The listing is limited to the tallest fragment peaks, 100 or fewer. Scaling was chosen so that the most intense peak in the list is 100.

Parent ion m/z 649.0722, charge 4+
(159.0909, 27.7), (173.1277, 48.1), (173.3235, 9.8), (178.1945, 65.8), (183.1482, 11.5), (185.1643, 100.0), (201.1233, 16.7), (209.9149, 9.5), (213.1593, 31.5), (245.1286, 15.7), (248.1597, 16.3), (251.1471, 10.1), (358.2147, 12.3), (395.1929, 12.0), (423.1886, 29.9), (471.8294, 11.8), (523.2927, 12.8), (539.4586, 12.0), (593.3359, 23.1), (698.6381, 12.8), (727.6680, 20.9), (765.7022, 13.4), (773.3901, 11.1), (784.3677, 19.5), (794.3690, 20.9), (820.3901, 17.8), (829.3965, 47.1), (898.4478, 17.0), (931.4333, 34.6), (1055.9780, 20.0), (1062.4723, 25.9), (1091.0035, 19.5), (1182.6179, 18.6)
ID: VLSLAWEHPFLTHMFC[Carbamidomethyl]TFQTK (90%)
Mods: carbamidomethylation on C16; Formula: C122H177N29O30S2; Precursor error: -2.3 ppm; Backbone bonds with an ion: 7 of 20; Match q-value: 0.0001; Taxon: Homo sapiens; Measured neutral mass: 2592.260 Da; Residues the ladder does not order: V1-L2, S3-L4, A5-H8, P9-H13, C16-Q19, T20-K21
Fragment assignments:
imm(W)	159.0909
LS-CO internal	173.1277
a2	185.1643
LS internal	201.1233
b2	213.1593
PF internal	245.1286
y2	248.1597
PFL internal	358.2147
y17+++	727.6680
y6	784.3677
y19+++	794.3690
y13-H2O++	820.3901
y13++	829.3965
y7	931.4333
y8	1062.4723
y17++	1091.0035

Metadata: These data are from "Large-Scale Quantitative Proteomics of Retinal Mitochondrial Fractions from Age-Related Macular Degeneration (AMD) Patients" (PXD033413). The sample material stems from Homo sapiens. Sample details: material: retinal pigment epithelium, organelle-enriched fraction; clinical group: early AMD (Minnesota Grading System stage 2). Protease for the digest: trypsin. Acquisition instrument: Orbitrap Fusion Lumos.